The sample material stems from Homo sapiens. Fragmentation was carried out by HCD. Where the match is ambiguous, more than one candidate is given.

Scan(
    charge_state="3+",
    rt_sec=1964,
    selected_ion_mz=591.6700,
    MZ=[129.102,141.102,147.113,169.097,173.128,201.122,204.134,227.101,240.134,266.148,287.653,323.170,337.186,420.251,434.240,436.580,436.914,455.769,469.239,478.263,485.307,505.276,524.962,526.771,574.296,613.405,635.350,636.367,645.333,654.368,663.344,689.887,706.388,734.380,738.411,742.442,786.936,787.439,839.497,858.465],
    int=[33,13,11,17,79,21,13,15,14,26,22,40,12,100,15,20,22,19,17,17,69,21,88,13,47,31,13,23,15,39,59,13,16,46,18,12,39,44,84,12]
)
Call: TVPPAPAASAAPEKPLAGK (confident)
Elemental formula: C80H133N21O24
Theoretical neutral mass: 1771.9832 Da
Error: +2.8 ppm
Share of listed intensity explained: 72%
Cleavages seen: 11 of 18
Taxon: Homo sapiens
Neutral mass: 1771.988 Da
Labelled peaks: y_1-H2O (129.102); int. PA-CO (141.102); y_1 (147.113); int. PA (169.097); a_2 (173.128); b_2 (201.122); y_2 (204.134); int. PE (227.101); int. APA (240.134); int. PPA (266.148); int. PAPA (337.186); y_8++ (420.251); int. PPAPA (434.240); y_9++ (455.769); int. PAASAA (469.239); y_5 (485.307); int. PPAPAA (505.276); y_17+++ (524.962); y_6 (613.405); int. PEKPLA (636.367); y_14++ (654.368); y_15++ (689.887); y_16++ (738.411); y_7 (742.442); y_17++ (786.936); y_17++ 13C (787.439); y_8 (839.497)